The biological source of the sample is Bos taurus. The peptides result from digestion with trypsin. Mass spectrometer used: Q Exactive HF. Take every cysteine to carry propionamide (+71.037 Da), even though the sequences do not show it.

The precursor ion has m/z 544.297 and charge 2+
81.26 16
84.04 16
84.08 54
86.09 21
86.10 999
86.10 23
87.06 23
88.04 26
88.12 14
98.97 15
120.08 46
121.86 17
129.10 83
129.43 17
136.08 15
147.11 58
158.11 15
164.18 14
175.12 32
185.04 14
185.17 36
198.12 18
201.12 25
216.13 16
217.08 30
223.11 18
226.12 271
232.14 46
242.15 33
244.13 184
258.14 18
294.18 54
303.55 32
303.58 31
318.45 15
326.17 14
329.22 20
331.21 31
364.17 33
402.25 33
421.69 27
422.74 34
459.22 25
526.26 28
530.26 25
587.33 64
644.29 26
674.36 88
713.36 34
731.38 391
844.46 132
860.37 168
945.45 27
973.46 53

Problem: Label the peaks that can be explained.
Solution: 175.12 (y1), 232.14 (y2), 331.21 (y3), 402.25 (y4), 587.33 (y6), 674.36 (y7), 731.38 (y8), 844.46 (y9), 422.74 (y9^2+), 244.13 (b3), 713.36 (y8-H2O), 226.12 (b3-H2O), 216.13 (a3), 258.14 (internal LGS), 84.04 (imm(Q-NH3)), 86.10 (imm(L/I))

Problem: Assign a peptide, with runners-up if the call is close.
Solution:
1) GSVLGSGQAVGR (99%)